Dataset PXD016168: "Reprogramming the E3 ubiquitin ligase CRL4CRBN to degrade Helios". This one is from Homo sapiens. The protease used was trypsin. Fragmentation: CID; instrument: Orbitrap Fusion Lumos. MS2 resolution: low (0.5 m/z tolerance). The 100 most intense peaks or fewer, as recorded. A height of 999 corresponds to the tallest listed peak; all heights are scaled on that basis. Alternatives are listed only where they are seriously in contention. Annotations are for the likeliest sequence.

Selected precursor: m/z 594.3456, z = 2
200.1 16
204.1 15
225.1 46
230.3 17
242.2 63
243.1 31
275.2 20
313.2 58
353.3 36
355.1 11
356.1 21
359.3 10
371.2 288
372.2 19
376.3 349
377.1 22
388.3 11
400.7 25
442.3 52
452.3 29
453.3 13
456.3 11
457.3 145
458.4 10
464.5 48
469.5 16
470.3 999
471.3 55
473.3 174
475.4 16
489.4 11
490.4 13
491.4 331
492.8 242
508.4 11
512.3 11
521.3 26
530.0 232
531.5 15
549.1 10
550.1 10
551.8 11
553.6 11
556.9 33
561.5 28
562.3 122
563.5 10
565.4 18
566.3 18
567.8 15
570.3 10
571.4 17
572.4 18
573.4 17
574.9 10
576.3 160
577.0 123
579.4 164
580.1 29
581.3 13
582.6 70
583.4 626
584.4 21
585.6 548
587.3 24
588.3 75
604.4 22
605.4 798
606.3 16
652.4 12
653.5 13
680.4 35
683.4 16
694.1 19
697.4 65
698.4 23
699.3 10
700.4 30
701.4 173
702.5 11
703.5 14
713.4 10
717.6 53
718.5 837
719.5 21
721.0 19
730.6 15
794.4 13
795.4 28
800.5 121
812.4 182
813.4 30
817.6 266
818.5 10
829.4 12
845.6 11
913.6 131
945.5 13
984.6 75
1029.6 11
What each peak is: 376.3 is y1+; 491.4 is y2+; 605.4 is y3+; 718.5 is y4+; 817.6 is y5+; 530.0 is y7++; 243.1 is b2+; 371.2 is b3+; 470.3 is b4+; 583.4 is b5+; 697.4 is b6+; 812.4 is b7+; 587.3 is y3-H2O+; 588.3 is y3-NH3+; 700.4 is y4-H2O+; 701.4 is y4-NH3+; 800.5 is y5-NH3+; 225.1 is b2-H2O+; 353.3 is b3-H2O+; 452.3 is b4-H2O+; 680.4 is b6-NH3+; 795.4 is b7-NH3+; 442.3 is a4+; 473.3 is y2-H2O+ or y6++; 585.6 is parent-H2O++; 372.2 is b3+ M+1; 377.1 is y1+ M+1; 471.3 is b4+ M+1; 584.4 is b5+ M+1; 606.3 is y3+ M+1; 698.4 is b6+ M+1; 702.5 is y4-NH3+ M+1; 719.5 is y4+ M+1; 813.4 is b7+ M+1; 818.5 is y5+ M+1
First choice: (ac)-SLQVLNDK(tmt)
Chance of being right: 99%
PTMs: acetylation on the N-terminus and a TMT 6/10/11-plex tag on K8
Formula: C49[13C]4H91N12[15N]O17
Mass error: +0.5 ppm
Cleavages seen: 7 of 7
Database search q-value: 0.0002
Precursor neutral mass: 1186.677 Da
Order not shown by the fragments: none